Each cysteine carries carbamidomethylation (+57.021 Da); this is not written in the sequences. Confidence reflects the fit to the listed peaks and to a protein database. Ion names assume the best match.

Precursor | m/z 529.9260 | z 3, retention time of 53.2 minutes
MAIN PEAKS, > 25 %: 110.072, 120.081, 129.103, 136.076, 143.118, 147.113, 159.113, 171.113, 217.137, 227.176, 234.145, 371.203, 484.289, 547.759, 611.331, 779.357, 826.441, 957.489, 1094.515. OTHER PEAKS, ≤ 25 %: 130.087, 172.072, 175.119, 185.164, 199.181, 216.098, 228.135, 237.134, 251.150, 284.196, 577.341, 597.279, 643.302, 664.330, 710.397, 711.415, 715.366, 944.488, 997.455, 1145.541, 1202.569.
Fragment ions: 147.113 = y1+ +K; 234.145 = y2+ +S; 371.203 = y3+ +H; 484.289 = y4+ +L; 711.415 = y6+ +NI; 826.441 = y7+ +D; 957.489 = y8+ +M; 1145.541 = y10+ +GM; 1202.569 = y11+ +G; 171.113 = b2+ +IG; 129.103 = y1-H2O+; 130.087 = y1-NH3+; 643.302 = y12-H2O++; 143.118 = a2+; 216.098 = internal TGG; 110.072 = imm H
Proposed peptides:
- IGNTGGMMDNILHSK [0.99]
Modified residues: none | Calculated mass: 1586.7545 Da | Share of listed intensity explained: 43% | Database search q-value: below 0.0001 | From protein: ATP-citrate synthase (100119651, A0A7M7H182)
Probable co-eluting peptide: HVVFGAVVDGM[Oxidation]DVVK (3+, m/z 529.94): 237.134 = b2+; 611.331 = b6+; 664.330 = y6+; 710.397 = b7+; 779.357 = y7+

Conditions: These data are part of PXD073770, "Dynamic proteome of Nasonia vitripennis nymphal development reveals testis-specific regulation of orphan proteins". Biological source: Nasonia vitripennis. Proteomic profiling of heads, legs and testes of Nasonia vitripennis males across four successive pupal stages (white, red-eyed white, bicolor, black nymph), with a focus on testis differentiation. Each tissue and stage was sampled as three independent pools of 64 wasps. The digest was prepared with trypsin. The mass spectrometer was Q Exactive HF.